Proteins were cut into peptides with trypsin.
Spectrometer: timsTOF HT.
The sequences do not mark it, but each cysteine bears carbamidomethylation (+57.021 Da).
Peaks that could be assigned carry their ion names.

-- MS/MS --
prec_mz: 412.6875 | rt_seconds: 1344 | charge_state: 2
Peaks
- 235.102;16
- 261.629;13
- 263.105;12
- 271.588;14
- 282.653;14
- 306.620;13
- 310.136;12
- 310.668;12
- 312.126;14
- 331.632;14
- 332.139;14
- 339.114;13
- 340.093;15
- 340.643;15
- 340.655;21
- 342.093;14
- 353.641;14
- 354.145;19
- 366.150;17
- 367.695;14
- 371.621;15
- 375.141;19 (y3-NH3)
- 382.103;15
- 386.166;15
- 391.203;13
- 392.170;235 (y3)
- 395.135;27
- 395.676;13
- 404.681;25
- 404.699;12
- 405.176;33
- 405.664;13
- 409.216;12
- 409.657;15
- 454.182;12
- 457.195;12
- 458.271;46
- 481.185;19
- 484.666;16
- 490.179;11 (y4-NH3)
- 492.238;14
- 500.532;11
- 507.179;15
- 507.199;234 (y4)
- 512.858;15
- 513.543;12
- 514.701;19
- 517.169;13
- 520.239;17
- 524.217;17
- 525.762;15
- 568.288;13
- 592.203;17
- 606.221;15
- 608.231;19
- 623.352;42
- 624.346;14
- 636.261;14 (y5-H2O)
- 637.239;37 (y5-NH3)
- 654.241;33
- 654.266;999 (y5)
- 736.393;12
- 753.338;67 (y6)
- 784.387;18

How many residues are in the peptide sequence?
7 residues in total.

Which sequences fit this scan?
AVFDCGR
Reliability: firm, 99%

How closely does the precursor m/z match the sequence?
The calculated m/z comes out at 412.6896, for an error of -5.1 ppm.

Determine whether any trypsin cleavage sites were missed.
None.

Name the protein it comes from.
pyruvate, phosphate dikinase (NEF87_001511, A0ABY6HRP1), residues 409 to 415.

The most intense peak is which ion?
m/z 654.266, ion y5, the last 5 residues (FDCGR), charge 1+.